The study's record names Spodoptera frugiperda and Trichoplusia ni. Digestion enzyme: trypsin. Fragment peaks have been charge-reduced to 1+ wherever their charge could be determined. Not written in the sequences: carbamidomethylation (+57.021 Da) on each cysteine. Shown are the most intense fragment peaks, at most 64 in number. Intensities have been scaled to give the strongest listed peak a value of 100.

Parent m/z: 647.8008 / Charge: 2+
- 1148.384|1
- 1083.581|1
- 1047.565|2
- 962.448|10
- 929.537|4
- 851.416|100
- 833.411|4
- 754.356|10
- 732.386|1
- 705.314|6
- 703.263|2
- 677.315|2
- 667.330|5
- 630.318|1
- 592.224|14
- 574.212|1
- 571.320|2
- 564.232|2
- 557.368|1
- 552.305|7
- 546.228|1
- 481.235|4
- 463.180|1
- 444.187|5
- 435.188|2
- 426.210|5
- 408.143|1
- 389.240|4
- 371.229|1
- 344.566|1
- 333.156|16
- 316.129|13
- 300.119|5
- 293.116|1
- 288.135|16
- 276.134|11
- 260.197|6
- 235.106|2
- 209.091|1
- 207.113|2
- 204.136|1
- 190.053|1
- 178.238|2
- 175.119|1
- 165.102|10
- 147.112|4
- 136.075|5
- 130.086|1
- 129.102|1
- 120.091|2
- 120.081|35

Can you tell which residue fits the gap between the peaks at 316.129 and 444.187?
The residue matching the gap of 128.058 is glutamine (Q), residue mass 128.059.

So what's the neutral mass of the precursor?
The calculation (m/z − 1.00728) × 2 returns 1293.587 Da.

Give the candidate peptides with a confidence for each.
(pyro)-QGFQPSDYELK - 99%

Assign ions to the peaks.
{"y1": 147.11, "y2": 260.20, "y3": 389.24, "y4": 552.31, "y5": 667.33, "y6": 754.36, "y7": 851.42, "y7 2+": 426.21, "b3": 316.13, "b4": 444.19, "y1-H2O": 129.10, "y1-NH3": 130.09, "y3-H2O": 371.23, "y7-H2O": 833.41, "y8-NH3": 962.45, "y8-H2O 2+": 481.24, "a3": 288.14, "internal FQ": 276.13, "internal YE": 293.12, "internal PSD": 300.12, "internal GFQ": 333.16, "internal DYE": 408.14, "internal PSDY": 463.18, "internal PSDYE": 592.22, "imm F": 120.08, "imm Y": 136.08}

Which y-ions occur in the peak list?
y1, y2, y3, y4, y5, y6 and y7.